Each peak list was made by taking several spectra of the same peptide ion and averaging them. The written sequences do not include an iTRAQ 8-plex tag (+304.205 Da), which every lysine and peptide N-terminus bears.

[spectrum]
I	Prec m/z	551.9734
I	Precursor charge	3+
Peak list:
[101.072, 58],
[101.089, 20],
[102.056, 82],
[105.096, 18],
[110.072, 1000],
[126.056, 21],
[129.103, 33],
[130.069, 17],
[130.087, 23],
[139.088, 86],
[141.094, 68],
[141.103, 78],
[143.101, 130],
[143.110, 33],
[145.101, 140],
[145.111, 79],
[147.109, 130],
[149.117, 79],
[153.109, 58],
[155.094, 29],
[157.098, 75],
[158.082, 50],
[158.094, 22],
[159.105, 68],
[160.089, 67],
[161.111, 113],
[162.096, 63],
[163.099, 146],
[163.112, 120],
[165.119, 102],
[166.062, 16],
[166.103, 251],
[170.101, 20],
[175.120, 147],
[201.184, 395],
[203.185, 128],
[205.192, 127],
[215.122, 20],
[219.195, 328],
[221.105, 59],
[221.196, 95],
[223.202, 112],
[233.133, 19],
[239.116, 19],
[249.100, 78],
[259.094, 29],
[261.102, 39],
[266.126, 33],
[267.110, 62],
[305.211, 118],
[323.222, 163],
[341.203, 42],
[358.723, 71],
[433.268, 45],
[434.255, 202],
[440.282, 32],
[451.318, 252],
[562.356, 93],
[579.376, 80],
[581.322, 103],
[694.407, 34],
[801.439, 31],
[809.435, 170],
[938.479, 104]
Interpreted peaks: y1 +K = 451.318, y2 +Q = 579.376, y3(2+) +H = 358.723, b1 +E = 434.255, b2 +F = 581.322, b3 +L = 694.407, b4 +D = 809.435, b5 +E = 938.479, y2-NH3 = 562.356, imm. Q = 101.072, imm. E = 102.056, imm. H = 110.072, whole tag = 305.211
Sequence: EFLDEHQK (confident, 99%)
PTMs: only the fixed ones
Calculated mass: 1652.8983 Da
Intensity explained: 36%
Taxon: Escherichia coli

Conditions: Sample species: Escherichia coli. Acquired with HCD fragmentation.